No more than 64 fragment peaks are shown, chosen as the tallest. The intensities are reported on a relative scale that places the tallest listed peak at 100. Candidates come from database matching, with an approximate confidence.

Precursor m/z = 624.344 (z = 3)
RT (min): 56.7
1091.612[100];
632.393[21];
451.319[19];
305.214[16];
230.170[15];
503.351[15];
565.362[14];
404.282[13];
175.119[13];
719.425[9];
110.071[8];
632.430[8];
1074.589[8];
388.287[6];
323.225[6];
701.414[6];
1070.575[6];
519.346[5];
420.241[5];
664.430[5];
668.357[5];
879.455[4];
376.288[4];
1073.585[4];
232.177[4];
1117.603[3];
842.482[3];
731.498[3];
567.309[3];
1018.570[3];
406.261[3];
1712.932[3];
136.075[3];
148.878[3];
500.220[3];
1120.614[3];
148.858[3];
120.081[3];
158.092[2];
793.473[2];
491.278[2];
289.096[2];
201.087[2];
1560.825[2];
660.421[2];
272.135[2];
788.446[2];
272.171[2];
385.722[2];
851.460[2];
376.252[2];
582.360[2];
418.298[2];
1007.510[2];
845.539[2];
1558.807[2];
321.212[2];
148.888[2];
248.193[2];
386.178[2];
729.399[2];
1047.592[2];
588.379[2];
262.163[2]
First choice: [TMTpro]-VVESC[Carbamidomethyl]QAEVNK[TMTpro]
Reliability: 0.99
Intensity explained: 32%
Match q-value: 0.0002
Neutral mass: 1870.010 Da
Residues the ladder does not order: none
Assigned peaks: b3 (632.393) | y1 (451.319) | tag ion (305.214) | b2 (503.351) | y2 (565.362) | b1 (404.282) | b4 (719.425) | b4-H2O (701.414) | y3 (664.430) | b5 (879.455) | a1 (376.288) | y4 (793.473) | a5 (851.460) | b6 (1007.510)
Likely also present: [TMTpro]-TLLVNNNR (2+, m/z 624.37): y1 (175.119) | b2 (519.346) | b3 (632.430) | y6 (729.399) | b4 (731.498) | y7 (842.482) | b5 (845.539)

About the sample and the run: The sample originates from Mus musculus. Recorded for this sample: material: chondrocytes; extract: total protein (unenriched); fraction: 11. Enzyme used for proteolysis: trypsin. Spectra from Orbitrap Fusion Lumos.